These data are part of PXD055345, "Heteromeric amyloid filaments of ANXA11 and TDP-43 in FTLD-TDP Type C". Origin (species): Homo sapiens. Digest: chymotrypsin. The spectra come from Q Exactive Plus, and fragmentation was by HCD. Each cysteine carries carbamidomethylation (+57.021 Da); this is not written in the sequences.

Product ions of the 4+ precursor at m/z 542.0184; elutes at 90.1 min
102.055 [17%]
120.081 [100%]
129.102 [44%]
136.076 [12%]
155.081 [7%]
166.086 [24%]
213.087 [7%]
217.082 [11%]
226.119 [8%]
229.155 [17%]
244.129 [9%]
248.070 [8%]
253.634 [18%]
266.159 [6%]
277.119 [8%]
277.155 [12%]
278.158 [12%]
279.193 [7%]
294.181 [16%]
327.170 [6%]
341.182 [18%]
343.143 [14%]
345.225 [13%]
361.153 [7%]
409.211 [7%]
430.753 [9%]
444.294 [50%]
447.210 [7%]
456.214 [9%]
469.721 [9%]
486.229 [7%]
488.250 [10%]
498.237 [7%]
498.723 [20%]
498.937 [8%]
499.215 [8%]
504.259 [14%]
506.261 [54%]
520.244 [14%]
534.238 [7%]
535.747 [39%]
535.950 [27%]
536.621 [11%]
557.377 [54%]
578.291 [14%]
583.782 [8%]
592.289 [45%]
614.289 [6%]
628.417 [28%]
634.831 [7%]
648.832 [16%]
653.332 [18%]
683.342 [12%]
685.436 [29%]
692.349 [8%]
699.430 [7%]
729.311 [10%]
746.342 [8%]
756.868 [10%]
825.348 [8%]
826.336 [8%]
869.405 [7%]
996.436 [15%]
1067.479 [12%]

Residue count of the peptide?
19 residues long.

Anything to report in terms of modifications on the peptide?
No modifications to list.

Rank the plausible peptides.
  GPTKDRANDDLLSEFPDKF (prob. 99%)

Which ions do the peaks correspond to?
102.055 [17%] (immonium E)
120.081 [100%] (immonium F)
129.102 [44%] (n/a)
136.076 [12%] (n/a)
155.081 [7%] (b2)
166.086 [24%] (y1)
213.087 [7%] (internal-PD)
217.082 [11%] (internal-SE)
226.119 [8%] (n/a)
229.155 [17%] (n/a)
244.129 [9%] (internal-KD)
248.070 [8%] (n/a)
253.634 [18%] (y4++)
266.159 [6%] (n/a)
277.119 [8%] (internal-EF)
277.155 [12%] (y2-NH3)
278.158 [12%] (n/a)
279.193 [7%] (n/a)
294.181 [16%] (y2)
327.170 [6%] (y5++)
341.182 [18%] (internal-PDK)
343.143 [14%] (n/a)
345.225 [13%] (n/a)
361.153 [7%] (n/a)
409.211 [7%] (y3)
430.753 [9%] (n/a)
444.294 [50%] (n/a)
447.210 [7%] (n/a)
456.214 [9%] (n/a)
469.721 [9%] (b9-NH3++)
486.229 [7%] (n/a)
488.250 [10%] (y4-H2O)
498.237 [7%] (n/a)
498.723 [20%] (n/a)
498.937 [8%] (n/a)
499.215 [8%] (n/a)
504.259 [14%] (n/a)
506.261 [54%] (y4)
520.244 [14%] (n/a)
534.238 [7%] (n/a)
535.747 [39%] (b10++)
535.950 [27%] (n/a)
536.621 [11%] (n/a)
557.377 [54%] (n/a)
578.291 [14%] (n/a)
583.782 [8%] (b11-NH3++)
592.289 [45%] (b11++)
614.289 [6%] (n/a)
628.417 [28%] (n/a)
634.831 [7%] (n/a)
648.832 [16%] (b12++)
653.332 [18%] (y5)
683.342 [12%] (b13-H2O++)
685.436 [29%] (n/a)
692.349 [8%] (b13++)
699.430 [7%] (n/a)
729.311 [10%] (n/a)
746.342 [8%] (n/a)
756.868 [10%] (b14++)
825.348 [8%] (n/a)
826.336 [8%] (n/a)
869.405 [7%] (y7)
996.436 [15%] (n/a)
1067.479 [12%] (n/a)

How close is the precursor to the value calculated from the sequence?
m/z (calc) = 542.0182; error = +0.4 ppm.